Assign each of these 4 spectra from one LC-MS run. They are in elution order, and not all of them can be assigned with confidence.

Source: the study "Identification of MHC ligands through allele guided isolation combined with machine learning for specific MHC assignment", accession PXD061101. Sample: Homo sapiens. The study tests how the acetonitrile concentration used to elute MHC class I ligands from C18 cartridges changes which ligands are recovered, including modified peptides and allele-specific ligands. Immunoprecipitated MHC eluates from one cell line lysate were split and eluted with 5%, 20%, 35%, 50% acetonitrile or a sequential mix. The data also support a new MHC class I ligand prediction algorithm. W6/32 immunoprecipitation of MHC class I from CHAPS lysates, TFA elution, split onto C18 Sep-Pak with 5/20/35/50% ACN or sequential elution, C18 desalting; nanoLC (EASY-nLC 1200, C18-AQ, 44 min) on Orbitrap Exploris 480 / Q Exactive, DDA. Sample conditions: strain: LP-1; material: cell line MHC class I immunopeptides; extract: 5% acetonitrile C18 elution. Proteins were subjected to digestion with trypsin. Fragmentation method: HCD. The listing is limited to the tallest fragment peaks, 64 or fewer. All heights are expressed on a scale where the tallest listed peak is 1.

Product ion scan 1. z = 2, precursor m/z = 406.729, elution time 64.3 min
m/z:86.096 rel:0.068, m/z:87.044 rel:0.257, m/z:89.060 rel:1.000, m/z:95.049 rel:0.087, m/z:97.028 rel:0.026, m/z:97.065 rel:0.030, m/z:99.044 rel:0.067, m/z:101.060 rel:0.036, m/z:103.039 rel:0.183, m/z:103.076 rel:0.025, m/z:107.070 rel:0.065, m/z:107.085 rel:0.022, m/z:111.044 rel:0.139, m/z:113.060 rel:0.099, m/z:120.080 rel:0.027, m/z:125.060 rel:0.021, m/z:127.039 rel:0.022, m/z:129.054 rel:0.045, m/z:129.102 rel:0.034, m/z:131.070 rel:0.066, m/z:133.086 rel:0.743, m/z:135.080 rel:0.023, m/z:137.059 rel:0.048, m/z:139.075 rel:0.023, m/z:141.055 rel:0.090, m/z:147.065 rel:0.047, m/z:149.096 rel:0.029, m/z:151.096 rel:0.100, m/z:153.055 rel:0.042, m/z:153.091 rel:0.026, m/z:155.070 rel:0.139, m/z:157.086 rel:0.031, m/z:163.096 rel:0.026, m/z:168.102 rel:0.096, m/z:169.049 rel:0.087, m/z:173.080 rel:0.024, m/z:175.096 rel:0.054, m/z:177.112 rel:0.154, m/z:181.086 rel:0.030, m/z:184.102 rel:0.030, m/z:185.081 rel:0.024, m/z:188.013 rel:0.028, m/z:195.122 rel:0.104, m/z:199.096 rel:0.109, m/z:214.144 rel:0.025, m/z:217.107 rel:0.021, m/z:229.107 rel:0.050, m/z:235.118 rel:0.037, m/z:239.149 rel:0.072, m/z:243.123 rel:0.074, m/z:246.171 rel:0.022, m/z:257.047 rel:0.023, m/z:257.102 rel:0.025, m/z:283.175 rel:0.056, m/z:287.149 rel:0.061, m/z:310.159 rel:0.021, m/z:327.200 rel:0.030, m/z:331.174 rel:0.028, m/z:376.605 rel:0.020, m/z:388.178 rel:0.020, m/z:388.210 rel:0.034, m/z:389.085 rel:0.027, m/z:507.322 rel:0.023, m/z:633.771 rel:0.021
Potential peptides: no reliable match

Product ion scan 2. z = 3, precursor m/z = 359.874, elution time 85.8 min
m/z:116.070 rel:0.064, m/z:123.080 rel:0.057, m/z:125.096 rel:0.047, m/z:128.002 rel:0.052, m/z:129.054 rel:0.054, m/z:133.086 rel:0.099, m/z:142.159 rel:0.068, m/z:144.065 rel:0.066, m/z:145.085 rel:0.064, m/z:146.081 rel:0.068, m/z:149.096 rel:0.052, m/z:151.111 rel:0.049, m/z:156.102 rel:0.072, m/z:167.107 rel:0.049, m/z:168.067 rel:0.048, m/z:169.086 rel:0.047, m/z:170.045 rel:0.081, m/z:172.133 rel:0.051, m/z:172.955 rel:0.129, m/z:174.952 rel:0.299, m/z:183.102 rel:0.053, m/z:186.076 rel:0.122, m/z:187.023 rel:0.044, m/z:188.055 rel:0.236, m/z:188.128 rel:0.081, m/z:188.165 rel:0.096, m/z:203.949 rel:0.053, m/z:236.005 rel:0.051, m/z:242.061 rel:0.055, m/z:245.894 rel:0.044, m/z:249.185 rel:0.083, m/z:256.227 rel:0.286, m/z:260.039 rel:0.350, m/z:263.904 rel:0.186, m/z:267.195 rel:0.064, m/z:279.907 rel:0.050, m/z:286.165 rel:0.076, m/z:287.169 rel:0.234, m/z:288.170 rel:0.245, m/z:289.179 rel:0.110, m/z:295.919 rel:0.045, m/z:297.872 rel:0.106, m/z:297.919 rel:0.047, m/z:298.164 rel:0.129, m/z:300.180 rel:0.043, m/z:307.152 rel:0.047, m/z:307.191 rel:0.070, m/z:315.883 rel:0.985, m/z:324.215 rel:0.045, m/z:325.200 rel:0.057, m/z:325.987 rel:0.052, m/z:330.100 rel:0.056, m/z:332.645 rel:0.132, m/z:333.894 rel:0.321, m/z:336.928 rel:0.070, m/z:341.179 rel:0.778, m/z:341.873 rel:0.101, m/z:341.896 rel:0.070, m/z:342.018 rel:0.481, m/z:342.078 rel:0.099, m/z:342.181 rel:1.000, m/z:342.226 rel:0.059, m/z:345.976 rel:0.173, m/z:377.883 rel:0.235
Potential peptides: none found

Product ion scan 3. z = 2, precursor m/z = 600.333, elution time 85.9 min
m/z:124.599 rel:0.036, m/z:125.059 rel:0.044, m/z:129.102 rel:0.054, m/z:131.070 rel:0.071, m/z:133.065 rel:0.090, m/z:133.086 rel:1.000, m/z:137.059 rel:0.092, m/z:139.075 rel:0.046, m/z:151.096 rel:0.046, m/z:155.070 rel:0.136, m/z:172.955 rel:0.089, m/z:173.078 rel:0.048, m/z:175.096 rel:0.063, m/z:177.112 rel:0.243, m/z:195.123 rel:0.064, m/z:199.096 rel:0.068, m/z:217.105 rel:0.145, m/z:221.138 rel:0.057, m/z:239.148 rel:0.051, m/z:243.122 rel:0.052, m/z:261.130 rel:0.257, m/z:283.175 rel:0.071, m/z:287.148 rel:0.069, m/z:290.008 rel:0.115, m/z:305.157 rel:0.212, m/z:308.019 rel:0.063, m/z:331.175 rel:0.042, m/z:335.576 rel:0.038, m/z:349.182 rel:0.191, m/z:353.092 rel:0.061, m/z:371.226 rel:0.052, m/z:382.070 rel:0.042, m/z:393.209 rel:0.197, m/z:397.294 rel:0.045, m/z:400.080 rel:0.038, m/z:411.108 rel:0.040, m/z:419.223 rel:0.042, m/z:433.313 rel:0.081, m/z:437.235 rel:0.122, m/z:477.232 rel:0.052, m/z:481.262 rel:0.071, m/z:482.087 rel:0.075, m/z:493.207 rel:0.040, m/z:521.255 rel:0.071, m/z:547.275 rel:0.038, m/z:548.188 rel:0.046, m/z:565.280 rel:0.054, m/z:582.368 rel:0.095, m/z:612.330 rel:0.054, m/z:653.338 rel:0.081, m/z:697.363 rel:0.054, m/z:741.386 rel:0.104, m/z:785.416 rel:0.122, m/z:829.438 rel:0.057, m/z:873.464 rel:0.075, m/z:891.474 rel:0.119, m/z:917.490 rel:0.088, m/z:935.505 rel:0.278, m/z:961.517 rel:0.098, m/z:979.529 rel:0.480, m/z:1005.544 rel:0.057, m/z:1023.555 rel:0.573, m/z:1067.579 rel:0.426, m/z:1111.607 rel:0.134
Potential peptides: unknown

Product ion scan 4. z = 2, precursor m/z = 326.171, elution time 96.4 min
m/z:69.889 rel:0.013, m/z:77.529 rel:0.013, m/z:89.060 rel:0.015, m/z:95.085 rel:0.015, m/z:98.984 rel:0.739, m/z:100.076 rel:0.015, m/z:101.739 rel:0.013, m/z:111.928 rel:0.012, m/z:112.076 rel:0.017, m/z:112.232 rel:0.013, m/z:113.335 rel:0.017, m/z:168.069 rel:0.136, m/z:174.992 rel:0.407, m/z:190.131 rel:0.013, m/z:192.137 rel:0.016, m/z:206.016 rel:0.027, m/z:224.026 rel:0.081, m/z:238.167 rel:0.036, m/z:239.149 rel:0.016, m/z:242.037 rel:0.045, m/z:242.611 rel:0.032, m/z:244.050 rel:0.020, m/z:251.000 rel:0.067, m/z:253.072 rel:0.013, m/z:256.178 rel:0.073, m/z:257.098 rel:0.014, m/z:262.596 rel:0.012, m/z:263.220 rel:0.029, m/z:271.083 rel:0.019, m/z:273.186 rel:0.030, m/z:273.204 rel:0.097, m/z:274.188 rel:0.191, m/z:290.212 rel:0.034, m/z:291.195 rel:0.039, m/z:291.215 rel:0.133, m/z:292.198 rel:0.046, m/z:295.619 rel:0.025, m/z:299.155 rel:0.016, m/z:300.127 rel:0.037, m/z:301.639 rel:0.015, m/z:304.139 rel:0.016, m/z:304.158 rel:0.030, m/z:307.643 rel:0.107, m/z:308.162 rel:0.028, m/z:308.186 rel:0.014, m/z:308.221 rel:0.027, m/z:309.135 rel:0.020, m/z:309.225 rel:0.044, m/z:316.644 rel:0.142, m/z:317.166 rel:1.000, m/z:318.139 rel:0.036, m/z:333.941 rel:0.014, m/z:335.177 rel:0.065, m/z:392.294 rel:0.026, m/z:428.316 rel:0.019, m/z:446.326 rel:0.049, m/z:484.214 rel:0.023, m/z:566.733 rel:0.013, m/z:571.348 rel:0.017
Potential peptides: none found